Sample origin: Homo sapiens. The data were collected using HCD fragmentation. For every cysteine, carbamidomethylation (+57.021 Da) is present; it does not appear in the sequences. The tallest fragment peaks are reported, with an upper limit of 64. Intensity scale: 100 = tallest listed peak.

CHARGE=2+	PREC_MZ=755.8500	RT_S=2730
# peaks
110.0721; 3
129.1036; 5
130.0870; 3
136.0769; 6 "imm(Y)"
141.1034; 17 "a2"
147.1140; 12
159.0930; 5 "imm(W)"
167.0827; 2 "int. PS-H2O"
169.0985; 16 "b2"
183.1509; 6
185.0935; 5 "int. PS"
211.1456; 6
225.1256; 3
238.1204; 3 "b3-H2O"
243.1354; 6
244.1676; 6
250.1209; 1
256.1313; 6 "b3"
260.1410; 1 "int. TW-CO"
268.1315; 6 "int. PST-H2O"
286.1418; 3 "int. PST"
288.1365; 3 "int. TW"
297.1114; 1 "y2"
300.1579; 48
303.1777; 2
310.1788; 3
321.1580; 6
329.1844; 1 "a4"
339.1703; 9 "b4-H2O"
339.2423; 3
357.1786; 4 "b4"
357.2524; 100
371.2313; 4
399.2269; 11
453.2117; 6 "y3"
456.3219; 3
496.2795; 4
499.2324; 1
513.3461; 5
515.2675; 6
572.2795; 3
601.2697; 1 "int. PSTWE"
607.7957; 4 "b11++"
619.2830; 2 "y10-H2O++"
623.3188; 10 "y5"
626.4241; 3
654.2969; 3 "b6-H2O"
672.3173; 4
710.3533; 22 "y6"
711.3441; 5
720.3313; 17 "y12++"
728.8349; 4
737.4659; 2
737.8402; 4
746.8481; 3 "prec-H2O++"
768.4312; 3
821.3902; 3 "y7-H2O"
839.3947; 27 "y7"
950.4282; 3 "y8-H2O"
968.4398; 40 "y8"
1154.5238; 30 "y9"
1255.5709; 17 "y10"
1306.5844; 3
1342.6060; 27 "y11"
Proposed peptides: {"APSTWEESGLRYD": "99%"}
Chemical formula: C66H95N17O24 | Calculated mass: 1509.6736 Da | Precursor mass error: +7.8 ppm | Species: Homo sapiens | Precursor neutral mass: 1509.685 Da